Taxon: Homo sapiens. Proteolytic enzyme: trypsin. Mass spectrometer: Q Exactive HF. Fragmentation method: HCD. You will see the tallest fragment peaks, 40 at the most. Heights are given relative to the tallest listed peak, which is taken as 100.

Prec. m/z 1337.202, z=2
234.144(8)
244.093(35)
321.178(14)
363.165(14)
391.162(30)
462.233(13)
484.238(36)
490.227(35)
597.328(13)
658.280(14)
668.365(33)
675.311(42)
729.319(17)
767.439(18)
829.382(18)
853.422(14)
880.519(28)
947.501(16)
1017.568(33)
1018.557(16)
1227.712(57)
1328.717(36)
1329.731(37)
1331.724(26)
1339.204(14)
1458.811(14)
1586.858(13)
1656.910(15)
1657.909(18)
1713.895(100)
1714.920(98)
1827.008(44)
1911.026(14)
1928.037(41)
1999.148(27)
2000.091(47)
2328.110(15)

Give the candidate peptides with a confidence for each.
N[Deamidated]GAFVNAATLGAQETPLHLVALYSSK
Confidence in the match: fairly high, 95%
Next best: nothing close

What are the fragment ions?
| m/z | ion |
|---|---|
| 234.144 | y_2 +SK |
| 321.178 | y_3 +S |
| 484.238 | y_4 +Y |
| 597.328 | y_5 +L |
| 668.365 | y_6 +A |
| 767.439 | y_7 +V |
| 880.519 | y_8 +L |
| 1017.568 | y_9 +H |
| 1227.712 | y_11 +PL |
| 1656.910 | y_15 |
| 1713.895 | y_16 +G |
| 1827.008 | y_17 +L |
| 1928.037 | y_18 +T |
| 244.093 | b_3 +N[Deamidated]GA |
| 391.162 | b_4 +F |
| 490.227 | b_5 +V |
| 675.311 | b_7 +NA |
| 1911.026 | y_18-NH3 |
| 658.280 | b_7-NH3 |
| 729.319 | b_8-NH3 |
| 829.382 | b_9-H2O |
| 363.165 | a_4 |
| 462.233 | a_5 |
| 1657.909 | y_15 13C |

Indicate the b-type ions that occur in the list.
b3, b4, b5 and b7.